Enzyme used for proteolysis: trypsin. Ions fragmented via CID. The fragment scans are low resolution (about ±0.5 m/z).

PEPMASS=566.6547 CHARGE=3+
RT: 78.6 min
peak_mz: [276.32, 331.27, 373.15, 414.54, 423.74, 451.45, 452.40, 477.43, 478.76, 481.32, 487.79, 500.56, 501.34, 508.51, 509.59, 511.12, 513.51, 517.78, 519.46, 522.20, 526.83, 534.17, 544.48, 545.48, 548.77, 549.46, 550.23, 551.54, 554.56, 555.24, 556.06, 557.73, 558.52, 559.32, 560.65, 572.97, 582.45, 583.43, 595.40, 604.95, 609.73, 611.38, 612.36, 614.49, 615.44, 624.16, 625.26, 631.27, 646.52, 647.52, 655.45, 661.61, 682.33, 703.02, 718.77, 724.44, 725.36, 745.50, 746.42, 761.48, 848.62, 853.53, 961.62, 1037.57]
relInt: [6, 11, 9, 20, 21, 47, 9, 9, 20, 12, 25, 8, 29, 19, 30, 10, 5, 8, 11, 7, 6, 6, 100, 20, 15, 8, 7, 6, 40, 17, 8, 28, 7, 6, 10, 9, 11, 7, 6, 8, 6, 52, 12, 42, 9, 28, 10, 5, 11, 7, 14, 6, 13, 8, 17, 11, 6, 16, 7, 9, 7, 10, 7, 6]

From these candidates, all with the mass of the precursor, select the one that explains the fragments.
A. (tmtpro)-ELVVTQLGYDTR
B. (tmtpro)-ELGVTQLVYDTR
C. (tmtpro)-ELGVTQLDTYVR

Candidate A. b and y ions that find a matching peak: 8 for A, 3 for B and 1 for C.

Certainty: confident
What each peak is: 276.32 -> y2 +TR; 554.56 -> y4 +YD; 611.38 -> y5 +G; 724.44 -> y6 +L; 477.43 -> y8^2 +TQ; 526.83 -> y9^2 +V; 646.52 -> b3 +(tmtpro)-ELV; 745.50 -> b4 +V; 487.79 -> b6^2 +TQ; 544.48 -> b7^2 +L; 572.97 -> b8^2 +G; 703.02 -> b10-H2O^2; 519.46 -> a2; 612.36 -> y5+i; 725.36 -> y6+i; 746.42 -> b4+i